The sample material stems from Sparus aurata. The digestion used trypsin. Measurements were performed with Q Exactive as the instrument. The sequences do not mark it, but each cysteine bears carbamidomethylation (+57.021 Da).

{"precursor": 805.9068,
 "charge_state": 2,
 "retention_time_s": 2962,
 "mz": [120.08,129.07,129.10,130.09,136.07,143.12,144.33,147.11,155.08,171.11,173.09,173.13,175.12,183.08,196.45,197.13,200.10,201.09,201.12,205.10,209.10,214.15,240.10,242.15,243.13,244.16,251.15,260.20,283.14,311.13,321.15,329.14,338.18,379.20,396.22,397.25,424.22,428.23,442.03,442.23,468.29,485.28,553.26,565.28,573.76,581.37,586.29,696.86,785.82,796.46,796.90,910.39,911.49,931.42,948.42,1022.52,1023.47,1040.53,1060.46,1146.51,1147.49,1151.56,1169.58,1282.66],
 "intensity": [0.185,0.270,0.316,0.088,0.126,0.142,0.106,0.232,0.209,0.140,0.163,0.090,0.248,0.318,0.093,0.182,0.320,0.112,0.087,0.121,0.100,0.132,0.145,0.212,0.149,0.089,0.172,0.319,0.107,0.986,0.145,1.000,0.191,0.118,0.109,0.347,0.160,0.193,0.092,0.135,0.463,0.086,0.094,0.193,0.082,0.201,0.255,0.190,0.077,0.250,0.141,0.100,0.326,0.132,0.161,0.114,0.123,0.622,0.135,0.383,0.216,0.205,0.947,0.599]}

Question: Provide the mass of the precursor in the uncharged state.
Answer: Neutral mass: 1609.799 Da; formula: (m/z − 1.00728) × 2.

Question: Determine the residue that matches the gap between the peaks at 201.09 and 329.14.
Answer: A residue mass of 128.06, that of glutamine (Q), matches the observed gap of 128.05.

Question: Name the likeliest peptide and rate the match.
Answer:
1) EAQIEEDSQIAHLK (0.99)

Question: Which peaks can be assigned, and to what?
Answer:
129.10 → y1-H2O
130.09 → y1-NH3
147.11 → y1
173.09 → a2
183.08 → b2-H2O
200.10 → int(AQ)
201.09 → b2
209.10 → int(AH)
214.15 → int(QI-CO)
242.15 → int(QI)
243.13 → int(IE)
251.15 → int(HL)
260.20 → y2
311.13 → b3-H2O
329.14 → b3
397.25 → y3
424.22 → b4-H2O
442.23 → b4
468.29 → y4
553.26 → b5-H2O
581.37 → y5
696.86 → y12-H2O^2+
796.46 → y7
796.90 → parent-H2O^2+
911.49 → y8
1022.52 → y9-H2O
1040.53 → y9
1151.56 → y10-H2O
1169.58 → y10
1282.66 → y11

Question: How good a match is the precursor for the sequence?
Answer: The m/z calculates to 805.9047, so the error is +2.7 ppm.

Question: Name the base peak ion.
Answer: The peak at m/z 329.14 is the ion b3, which here means the first 3 residues (EAQ), charge 1+.